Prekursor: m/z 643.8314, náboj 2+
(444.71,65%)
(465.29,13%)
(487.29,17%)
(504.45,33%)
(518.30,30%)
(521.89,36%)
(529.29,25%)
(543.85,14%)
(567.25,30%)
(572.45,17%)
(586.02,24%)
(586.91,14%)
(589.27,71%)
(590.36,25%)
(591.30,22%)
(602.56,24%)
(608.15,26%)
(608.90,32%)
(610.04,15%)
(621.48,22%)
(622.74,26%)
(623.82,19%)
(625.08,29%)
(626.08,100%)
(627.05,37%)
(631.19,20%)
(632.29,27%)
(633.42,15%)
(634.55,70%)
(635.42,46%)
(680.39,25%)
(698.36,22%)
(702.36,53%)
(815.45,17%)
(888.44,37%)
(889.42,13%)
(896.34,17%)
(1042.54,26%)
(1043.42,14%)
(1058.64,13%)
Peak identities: 518.30 is y5, 589.27 is y6, 702.36 is y7, 815.45 is y8, 1058.64 is y10, 698.36 is b6, 567.25 is b5-18, 680.39 is b6-18, 634.55 is precursor-18^2, 590.36 is y6+i
ID: EVDQLLAEQGGK
Estimated probability: 90%
Formula: C54H91N15O21
Backbone bonds with an ion: 5 of 11
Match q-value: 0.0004
Measured neutral mass: 1285.648 Da

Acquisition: Digested with trypsin. These are CID spectra. Fragment masses are of low resolution, good to about 0.5 m/z.